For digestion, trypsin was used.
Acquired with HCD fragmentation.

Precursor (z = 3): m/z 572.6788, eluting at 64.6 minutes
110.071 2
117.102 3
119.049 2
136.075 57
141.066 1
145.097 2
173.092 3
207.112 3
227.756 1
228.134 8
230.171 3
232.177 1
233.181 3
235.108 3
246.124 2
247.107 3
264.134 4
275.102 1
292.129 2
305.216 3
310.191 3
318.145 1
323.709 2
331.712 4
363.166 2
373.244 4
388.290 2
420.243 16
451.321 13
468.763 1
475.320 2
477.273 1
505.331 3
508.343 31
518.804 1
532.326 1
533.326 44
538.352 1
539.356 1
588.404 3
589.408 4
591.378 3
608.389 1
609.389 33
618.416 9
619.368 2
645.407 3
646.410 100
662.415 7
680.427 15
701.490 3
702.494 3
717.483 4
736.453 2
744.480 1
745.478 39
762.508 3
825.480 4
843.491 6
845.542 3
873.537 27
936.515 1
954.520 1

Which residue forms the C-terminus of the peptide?
Lysine [K].

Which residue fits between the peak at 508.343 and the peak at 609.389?
For a gap of 101.046, the match is threonine (T), with residue mass 101.048.

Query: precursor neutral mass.
Neutral mass = 3 × (m/z − 1.00728) = 1715.015 Da.

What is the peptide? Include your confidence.
  [+304.2071]-DLLVQYATGK[+304.2071] (very high, 99%)

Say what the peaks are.
- 646.41: b3
- 136.08: Imm-Y
- 533.33: b2
- 745.48: b4
- 609.39: y3
- 508.34: y2
- 873.54: b5
- 420.24: b1
- 680.43: y4
- 451.32: y1
- 618.42: a3
- 228.13: internal-VQ
- 662.42: y4-H2O
- 843.49: y5
- 717.48: a4
- 331.71: y4-H2O++
- 264.13: internal-QY-CO
- 825.48: y5-H2O
- 305.22: cleaved tag
- 505.33: a2
- 207.11: internal-YA-CO
- 173.09: internal-AT
- 591.38: y3-H2O
- 235.11: internal-YA
- 845.54: a5
- 292.13: internal-QY
- 363.17: internal-QYA
- 145.10: internal-AT-CO
- 954.52: y6-NH3
- 477.27: y6-H2O++

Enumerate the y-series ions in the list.
y1, y2, y3, y4 and y5.